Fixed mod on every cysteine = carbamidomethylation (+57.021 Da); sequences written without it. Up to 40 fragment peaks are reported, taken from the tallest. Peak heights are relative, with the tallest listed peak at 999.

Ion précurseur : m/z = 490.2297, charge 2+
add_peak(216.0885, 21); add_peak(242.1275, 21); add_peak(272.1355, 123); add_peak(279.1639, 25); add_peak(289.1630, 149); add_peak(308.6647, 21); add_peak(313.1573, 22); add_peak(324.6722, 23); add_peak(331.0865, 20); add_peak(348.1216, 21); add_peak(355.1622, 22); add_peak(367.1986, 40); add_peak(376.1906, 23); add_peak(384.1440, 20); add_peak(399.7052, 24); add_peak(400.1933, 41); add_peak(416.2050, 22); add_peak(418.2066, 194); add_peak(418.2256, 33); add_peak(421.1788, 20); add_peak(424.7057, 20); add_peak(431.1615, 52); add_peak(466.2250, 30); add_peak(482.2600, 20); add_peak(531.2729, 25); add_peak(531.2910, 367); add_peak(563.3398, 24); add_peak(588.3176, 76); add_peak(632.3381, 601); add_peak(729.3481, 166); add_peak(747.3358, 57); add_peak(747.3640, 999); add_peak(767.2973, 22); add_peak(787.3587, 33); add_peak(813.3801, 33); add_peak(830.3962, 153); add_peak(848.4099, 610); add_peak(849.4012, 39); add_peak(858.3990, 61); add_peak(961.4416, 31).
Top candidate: MTDTIENR, probability 99%
PTMs: none; Formula: C38H66N12O16S; Monoisotopic mass: 978.4440 Da; Mass error: +0.8 ppm; Intensity explained: 81%; Cleavages seen: 6 of 7; Residues the ladder does not order: N7-R8
Annotated peaks: 272.1355 = y2-NH3+, 289.1630 = y2+, 348.1216 = b3+, 400.1933 = y3-H2O+, 418.2066 = y3+, 424.7057 = y7++, 431.1615 = b4-H2O+, 531.2910 = y4+, 632.3381 = y5+, 729.3481 = y6-H2O+, 747.3640 = y6+, 830.3962 = y7-H2O+, 848.4099 = y7+

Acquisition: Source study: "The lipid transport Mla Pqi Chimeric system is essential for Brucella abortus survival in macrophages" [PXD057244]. The sample was obtained from Brucella abortus. Sample conditions: material: cell lysate; extract: Strep-tag affinity pull-down of MpcA (MagStrep XT beads). Digestion of the proteins employed trypsin. Instrument = timsTOF Pro.